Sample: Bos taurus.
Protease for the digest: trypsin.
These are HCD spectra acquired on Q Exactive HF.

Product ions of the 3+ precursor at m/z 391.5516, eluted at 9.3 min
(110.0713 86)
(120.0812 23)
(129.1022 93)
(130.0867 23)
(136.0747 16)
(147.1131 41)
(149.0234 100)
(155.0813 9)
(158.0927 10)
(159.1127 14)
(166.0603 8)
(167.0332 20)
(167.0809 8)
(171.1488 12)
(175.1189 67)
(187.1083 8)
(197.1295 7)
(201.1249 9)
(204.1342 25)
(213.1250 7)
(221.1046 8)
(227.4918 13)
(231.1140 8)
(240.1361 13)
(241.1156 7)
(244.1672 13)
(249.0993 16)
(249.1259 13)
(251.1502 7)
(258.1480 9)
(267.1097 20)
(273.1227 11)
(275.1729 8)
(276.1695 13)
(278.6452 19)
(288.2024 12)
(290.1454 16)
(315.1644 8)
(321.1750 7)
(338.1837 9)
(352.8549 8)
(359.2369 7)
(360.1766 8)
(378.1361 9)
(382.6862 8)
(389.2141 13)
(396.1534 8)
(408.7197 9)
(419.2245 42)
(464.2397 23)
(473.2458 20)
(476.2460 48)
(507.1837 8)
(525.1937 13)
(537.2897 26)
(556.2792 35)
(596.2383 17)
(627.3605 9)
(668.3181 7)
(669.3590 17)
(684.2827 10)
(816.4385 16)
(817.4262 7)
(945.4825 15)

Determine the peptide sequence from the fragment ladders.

The precursor m/z of 391.5516 at charge 3+ translates to a neutral mass of 1171.633 Da.

y series, C-terminal residue first, counted from water plus a proton (19.018):
y1 147.1131: +128.0953 = K
y2 204.1342: +57.0211 = G
y4 419.2245: +215.0903 = tentatively N + T, or Q + S, order unknown
y5 556.2792: +137.0547 = H
y6 669.3590: +113.0798 = L/I
y7 816.4385: +147.0795 = F
y8 945.4825: +129.0440 = E
From the end of the y ladder to the whole peptide (MH+): 227.16 = tentatively A + R, or K + V, order unknown

Partial sequence: <227.16>EFLH<215.0903>GK. Any L could be I.

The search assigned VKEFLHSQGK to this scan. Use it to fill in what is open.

227.16: VK, 227.163 by calculation
215.0903: SQ, 215.091 by calculation
The peptide's calculated mass is 1171.635 Da.

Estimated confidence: 0.99
Fragment matches:
immonium H 110.0713
immonium F 120.0812
y1-H2O 129.1022
y1-NH3 130.0867
y1 147.1131
y2-NH3 187.1083
y2 204.1342
y5++ 278.6452
y3-NH3 315.1644
internal LHS 338.1837
y7++ 408.7197
y4 419.2245
y8-H2O++ 464.2397
y8++ 473.2458
y9++ 537.2897
y5 556.2792
y6 669.3590
y7 816.4385
y8 945.4825